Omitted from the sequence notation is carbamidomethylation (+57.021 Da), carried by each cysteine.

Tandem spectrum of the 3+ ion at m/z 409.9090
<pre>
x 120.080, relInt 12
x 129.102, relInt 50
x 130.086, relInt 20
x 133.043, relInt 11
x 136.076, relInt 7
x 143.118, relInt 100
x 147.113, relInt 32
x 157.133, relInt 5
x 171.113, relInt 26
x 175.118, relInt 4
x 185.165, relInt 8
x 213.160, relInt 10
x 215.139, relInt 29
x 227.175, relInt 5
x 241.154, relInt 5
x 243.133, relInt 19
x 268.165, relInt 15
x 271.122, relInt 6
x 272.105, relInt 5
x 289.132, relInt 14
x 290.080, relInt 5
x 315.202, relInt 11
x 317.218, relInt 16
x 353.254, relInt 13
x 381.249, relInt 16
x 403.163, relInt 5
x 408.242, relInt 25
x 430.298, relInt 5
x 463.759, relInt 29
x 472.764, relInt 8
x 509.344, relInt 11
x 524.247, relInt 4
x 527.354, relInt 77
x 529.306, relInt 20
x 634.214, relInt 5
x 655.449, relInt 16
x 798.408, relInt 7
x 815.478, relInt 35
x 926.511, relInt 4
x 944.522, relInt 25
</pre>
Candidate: AVLECKPLGIK
Match probability: 99%
Modified residues: only the fixed ones
Error: -0.4 ppm
Share of listed intensity explained: 87%
Backbone bonds with an ion: 8 of 10
Protein match: E3 ubiquitin-protein ligase RNF213 (RNF213, Q63HN8)
Observed mass: 1226.705 Da
Order not fixed by the main ion series: A1-V2, G9-I10
Peak identities: 129.102 [y1-H2O], 130.086 [y1-NH3], 133.043 [imm C(cam)], 143.118 [a2], 147.113 [y1], 171.113 [b2], 185.165 [internal-VL-CO], 213.160 [internal-VL], 215.139 [internal-LE-CO], 243.133 [internal-LE], 268.165 [internal-PLG], 289.132 [internal-CK], 290.080 [internal-EC], 317.218 [y3], 381.249 [internal-PLGI], 403.163 [internal-LEC], 408.242 [y7++], 430.298 [y4], 463.759 [y8-H2O++], 472.764 [y8++], 527.354 [y5], 529.306 [y9++], 655.449 [y6], 798.408 [b7], 815.478 [y7], 926.511 [y8-H2O], 944.522 [y8]

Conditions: Biological source: Homo sapiens. Peptides were produced with trypsin as the protease. Ions fragmented via HCD.